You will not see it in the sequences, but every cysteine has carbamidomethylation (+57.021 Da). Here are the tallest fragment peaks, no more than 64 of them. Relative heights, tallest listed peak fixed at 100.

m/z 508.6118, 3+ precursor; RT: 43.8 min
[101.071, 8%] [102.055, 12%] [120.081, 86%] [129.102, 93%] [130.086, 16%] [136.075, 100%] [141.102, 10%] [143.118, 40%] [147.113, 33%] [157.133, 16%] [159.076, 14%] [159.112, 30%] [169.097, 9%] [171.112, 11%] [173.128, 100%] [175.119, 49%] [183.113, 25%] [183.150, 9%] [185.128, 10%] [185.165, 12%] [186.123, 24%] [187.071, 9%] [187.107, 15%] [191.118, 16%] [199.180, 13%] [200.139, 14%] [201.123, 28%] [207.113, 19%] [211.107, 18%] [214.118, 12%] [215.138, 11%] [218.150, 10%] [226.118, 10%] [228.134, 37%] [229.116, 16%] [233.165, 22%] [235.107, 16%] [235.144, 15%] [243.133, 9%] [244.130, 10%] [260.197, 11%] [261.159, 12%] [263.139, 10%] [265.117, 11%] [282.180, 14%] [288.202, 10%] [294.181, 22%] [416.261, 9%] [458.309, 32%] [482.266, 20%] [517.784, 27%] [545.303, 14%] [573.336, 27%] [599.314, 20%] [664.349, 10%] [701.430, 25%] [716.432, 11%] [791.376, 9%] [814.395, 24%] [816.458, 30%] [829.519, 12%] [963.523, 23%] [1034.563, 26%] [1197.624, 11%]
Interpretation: LNVYAFDKDGILR (confidence 99%)
Mods: none
Calculated monoisotopic mass: 1522.8144 Da
Precursor mass error: -0.5 ppm
Explained intensity: 39%
Precursor neutral mass: 1522.814 Da
Ion assignments: 136.08 is imm. Y, 120.08 is imm. F, 175.12 is y1, 228.13 is b2, 458.31 is y4, 816.46 is y7, 573.34 is y5, 517.78 is y9(2+), 1034.56 is y9, 701.43 is y6, 963.52 is y8, 599.31 is y10(2+), 482.27 is y8(2+), 211.11 is b2-17, 200.14 is a2, 1197.62 is y10, 288.20 is y2

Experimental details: The protease used was trypsin. Acquisition instrument: Q Exactive HF.